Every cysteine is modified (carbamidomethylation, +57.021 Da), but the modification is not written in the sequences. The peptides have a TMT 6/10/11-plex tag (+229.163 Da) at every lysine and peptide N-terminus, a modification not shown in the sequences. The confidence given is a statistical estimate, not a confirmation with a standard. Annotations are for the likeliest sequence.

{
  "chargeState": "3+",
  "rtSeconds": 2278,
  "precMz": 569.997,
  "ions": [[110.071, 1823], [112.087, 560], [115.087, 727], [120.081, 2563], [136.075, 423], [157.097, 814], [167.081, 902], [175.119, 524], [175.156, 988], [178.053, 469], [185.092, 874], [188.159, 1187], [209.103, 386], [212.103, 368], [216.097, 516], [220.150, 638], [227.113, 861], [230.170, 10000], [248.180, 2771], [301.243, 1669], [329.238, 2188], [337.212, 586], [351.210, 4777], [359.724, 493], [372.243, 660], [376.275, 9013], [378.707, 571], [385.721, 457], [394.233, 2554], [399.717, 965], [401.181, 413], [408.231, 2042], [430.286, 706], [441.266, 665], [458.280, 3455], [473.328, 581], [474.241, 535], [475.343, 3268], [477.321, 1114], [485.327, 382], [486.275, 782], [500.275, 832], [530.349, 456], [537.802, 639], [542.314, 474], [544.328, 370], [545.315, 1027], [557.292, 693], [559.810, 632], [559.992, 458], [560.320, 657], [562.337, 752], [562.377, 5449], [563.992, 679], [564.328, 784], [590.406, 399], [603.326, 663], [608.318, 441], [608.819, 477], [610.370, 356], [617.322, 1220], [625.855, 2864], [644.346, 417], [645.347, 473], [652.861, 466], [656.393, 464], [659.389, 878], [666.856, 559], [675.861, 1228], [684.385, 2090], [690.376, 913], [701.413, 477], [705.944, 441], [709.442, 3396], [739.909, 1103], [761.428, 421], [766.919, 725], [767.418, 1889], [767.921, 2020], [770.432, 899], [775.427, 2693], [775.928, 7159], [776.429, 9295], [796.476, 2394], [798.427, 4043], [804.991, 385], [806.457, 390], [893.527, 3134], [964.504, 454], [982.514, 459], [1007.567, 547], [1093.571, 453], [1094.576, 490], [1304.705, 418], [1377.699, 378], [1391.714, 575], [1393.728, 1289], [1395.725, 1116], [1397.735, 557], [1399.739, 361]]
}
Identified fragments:
112.087,Imm-R-NH3
120.081,Imm-F
157.097,int(PS-CO)
167.081,int(PS-H2O)
185.092,int(PS)
212.103,int(NP)
230.170,cleaved tag
301.243,a1
329.238,b1
351.210,b4^2
376.275,y1
399.717,b5-NH3^2
408.231,b5^2
430.286,a2
458.280,b2
475.343,y2
500.275,b7^2
545.315,b3
562.377,y3
563.992,prec-H2O^3
564.328,prec-H2O^3 M+1
608.318,b9-H2O^2
608.819,b9-H2O^2 M+1
617.322,b9^2
625.855,y9^2
666.856,b10^2
684.385,b4-NH3
690.376,y10^2
701.413,b4
709.442,y4
796.476,y5
798.427,b5-NH3
893.527,y6
982.514,b7-NH3
1007.567,y7
Peptide: VESRNPSFSVK
Certainty: secure, 99%
Molecular formula: C70[13C]8H128N18[15N]2O22
Theoretical neutral mass: 1706.9721 Da
Share of listed intensity explained: 54%
Cleavages seen: 10 of 10
Neutral mass: 1706.969 Da
Order not fixed by the main ion series: none

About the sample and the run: For digestion, trypsin was used.